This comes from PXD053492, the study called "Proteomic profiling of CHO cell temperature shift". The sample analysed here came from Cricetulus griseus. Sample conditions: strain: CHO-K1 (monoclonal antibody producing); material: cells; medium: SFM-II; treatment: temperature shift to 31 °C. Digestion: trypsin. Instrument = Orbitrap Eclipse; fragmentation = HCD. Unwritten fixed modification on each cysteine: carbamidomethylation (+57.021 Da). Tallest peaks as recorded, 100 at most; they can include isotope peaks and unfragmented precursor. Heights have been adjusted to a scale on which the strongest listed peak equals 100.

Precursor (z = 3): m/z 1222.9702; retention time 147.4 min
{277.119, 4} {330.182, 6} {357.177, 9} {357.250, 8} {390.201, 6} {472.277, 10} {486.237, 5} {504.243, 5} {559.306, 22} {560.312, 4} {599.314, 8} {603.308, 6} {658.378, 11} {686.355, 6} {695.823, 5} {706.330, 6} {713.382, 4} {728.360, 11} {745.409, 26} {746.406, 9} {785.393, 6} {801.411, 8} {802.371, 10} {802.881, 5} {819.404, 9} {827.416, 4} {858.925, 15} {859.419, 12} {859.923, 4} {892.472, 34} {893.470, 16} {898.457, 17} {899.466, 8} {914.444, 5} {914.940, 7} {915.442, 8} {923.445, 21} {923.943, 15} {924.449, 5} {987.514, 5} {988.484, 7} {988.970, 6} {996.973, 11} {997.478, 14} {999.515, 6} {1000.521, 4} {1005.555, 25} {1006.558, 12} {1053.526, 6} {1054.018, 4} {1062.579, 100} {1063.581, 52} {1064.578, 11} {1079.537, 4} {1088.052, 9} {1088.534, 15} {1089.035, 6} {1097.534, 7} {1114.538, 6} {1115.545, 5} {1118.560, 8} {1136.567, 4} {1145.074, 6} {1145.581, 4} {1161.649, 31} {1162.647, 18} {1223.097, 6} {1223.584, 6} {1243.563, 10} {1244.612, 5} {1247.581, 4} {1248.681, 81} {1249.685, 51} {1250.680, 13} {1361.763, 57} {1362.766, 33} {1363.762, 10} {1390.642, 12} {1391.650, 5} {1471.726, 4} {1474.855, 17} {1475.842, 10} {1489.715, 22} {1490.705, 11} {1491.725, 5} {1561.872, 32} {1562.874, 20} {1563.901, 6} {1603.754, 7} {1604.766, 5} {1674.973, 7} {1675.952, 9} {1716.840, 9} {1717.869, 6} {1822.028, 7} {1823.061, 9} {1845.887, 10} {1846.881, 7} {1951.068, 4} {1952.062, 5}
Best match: ANDGKIEGLTDEFVNLEFLSLISVGLFSVSDLPK
Certainty: very strong
Alternative assignments: -
Modified residues: none | Monoisotopic mass: 3665.9080 Da | Mass error: -5.2 ppm | Matched intensity: 86% | Backbone bonds with an ion: 26 of 33
Matched peaks: 277.119 (int EF), 357.177 (int NLE), 357.250 (y3), 390.201 (int LEF), 472.277 (y4), 486.237 (b5), 504.243 (int NLEF), 559.306 (y5), 560.312 (y5 isotope), 599.314 (b6), 658.378 (y6), 695.823 (b13(2+)), 728.360 (b7), 745.409 (y7), 746.406 (y7 isotope), 802.371 (b15(2+)), 858.925 (b16(2+)), 859.419 (b16(2+) isotope), 859.923 (b16(2+) 2nd isotope), 892.472 (y8), 893.470 (y8 isotope), 898.457 (b9), 899.466 (b9 isotope), 914.444 (b17-18(2+)), 914.940 (b17-17(2+)), 915.442 (b17-17(2+) isotope), 923.445 (b17(2+)), 923.943 (b17(2+) isotope), 924.449 (b17(2+) 2nd isotope), 988.484 (b18-17(2+)), 996.973 (b18(2+)), 997.478 (b18(2+) isotope), 999.515 (b10), 1000.521 (b10 isotope), 1005.555 (y9), 1006.558 (y9 isotope), 1053.526 (b19(2+)), 1054.018 (b19(2+) isotope), 1062.579 (y10), 1063.581 (y10 isotope), 1064.578 (y10 2nd isotope), 1088.534 (b20-17(2+)), 1089.035 (b20-17(2+) isotope), 1114.538 (b11), 1115.545 (b11 isotope), 1145.074 (b21-17(2+)), 1145.581 (b21-17(2+) isotope), 1161.649 (y11), 1162.647 (y11 isotope), 1243.563 (b12), 1244.612 (b23-18(2+)), 1248.681 (y12), 1249.685 (y12 isotope), 1250.680 (y12 2nd isotope), 1361.763 (y13), 1362.766 (y13 isotope), 1363.762 (y13 2nd isotope), 1390.642 (b13), 1391.650 (b13 isotope), 1471.726 (b14-18), 1474.855 (y14), 1489.715 (b14), 1561.872 (y15), 1562.874 (y15 isotope), 1603.754 (b15), 1604.766 (b15 isotope), 1674.973 (y16), 1716.840 (b16), 1822.028 (y17), 1845.887 (b17), 1846.881 (b17 isotope), 1951.068 (y18), 1952.062 (y18 isotope)